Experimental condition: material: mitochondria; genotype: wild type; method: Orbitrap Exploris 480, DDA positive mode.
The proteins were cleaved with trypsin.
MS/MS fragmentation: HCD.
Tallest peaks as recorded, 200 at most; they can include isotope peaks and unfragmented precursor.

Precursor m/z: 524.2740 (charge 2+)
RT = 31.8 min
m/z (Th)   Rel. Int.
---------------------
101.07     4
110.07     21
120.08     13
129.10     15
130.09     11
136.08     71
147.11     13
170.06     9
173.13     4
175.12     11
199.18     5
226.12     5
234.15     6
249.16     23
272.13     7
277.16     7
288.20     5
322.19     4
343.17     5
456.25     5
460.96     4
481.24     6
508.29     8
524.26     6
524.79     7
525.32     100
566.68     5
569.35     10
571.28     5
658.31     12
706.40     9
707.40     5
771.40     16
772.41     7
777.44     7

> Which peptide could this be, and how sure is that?
YLLSSYSSK 99%

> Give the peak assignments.
147.11,y1
234.15,y2
571.28,y5
658.31,y6
771.40,y7
277.16,b2
129.10,y1-18
130.09,y1-17
249.16,a2
136.08,immonium Y
772.41,y7 13C

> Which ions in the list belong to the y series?
y1, y2, y5, y6 and y7.

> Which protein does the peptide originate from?
Mitochondrial translation factor ATP22 (ATP22, P50273), residues 387 to 395.